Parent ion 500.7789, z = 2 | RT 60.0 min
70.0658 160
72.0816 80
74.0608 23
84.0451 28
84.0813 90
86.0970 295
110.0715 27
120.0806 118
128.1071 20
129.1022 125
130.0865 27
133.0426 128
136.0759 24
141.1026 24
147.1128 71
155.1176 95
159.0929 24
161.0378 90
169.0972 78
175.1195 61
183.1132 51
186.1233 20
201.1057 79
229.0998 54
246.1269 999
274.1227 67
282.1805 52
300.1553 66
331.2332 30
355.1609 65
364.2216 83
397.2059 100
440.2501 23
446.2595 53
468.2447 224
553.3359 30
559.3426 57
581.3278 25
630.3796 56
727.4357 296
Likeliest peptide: C(cam)IPALDAIK [confident, 99%]
Chemical formula: C44H77N11O13S
Precursor mass error: +0.9 ppm
Share of listed intensity explained: 77%
Backbone bonds with an ion: 6 of 8
From protein: Heat shock protein 60 (DPMN_062056, A0A9D4HIY9)
Species: Dreissena polymorpha
Observed mass: 999.543 Da
Order taken from the database: C1-I2, A7-I8
Fragment matches: 70.0658 P immonium, 84.0813 K-NH3 immonium, 86.0970 L/I immonium, 129.1022 y1-H2O+, 130.0865 y1-NH3+, 133.0426 a1+, 141.1026 internal-PA-CO, 147.1128 y1+, 169.0972 internal-PA, 246.1269 a2+, 274.1227 b2+, 282.1805 internal-IPA, 300.1553 internal-ALD, 331.2332 y3+, 364.2216 y7++, 397.2059 internal-PALD, 446.2595 y4+, 468.2447 internal-PALDA, 559.3426 y5+, 581.3278 internal-PALDAI, 630.3796 y6+, 727.4357 y7+

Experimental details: Sample: Dreissena polymorpha. Proteolytic enzyme: trypsin. Instrument: Q Exactive HF.